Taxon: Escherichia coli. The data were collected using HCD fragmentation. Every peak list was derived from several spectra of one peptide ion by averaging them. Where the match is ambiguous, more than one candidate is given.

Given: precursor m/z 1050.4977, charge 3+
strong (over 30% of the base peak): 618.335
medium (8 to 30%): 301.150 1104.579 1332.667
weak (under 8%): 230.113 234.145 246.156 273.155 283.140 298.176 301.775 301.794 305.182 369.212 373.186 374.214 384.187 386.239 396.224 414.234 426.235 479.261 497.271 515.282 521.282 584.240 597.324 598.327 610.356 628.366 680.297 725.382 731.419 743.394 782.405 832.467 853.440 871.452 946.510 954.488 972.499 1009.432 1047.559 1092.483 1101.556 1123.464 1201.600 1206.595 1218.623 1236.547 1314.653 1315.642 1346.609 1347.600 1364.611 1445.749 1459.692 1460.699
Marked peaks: y2 246.156 | y3 374.214 | y4 521.282 | y5 618.335 | y6 731.419 | y7 832.467 | y8 946.510 | y9 1047.559 | y10 1104.579 | y11 1218.623 | y12 1332.667 | y13 1445.749 | y27^2+ 1460.699 | b3 230.113 | b4 301.150 | b5 414.234 | b6 515.282 | b7 628.366 | b8 743.394 | b10 871.452 | b11 972.499 | b13 1206.595 | y11-NH3 1201.600 | y12-H2O 1314.653 | y12-NH3 1315.642 | b4-H2O 283.140 | b5-H2O 396.224 | b6-H2O 497.271 | b7-H2O 610.356 | b8-H2O 725.382 | b9-H2O 782.405 | b10-H2O 853.440 | b11-H2O 954.488 | b12-H2O 1101.556 | a4 273.155 | a5 386.239 | int PFQ 373.186 | int NTIP 426.235
Suggested sequence: TGAALTLDGATFSSET[Phospho]TLNNGTNTIPFQAR
P(correct): 0.40
Other candidates: TGAALTLDGATFSS[Phospho]ETTLNNGTNTIPFQAR - 0.35; TGAALTLDGATFSSETT[Phospho]LNNGTNTIPFQAR - 0.15; TGAALTLDGATFS[Phospho]SETTLNNGTNTIPFQAR - 0.10
These differ only in where the modification sits.
From protein: Type-1 fimbrial protein, A chain (fimA, P04128)
Organism: Escherichia coli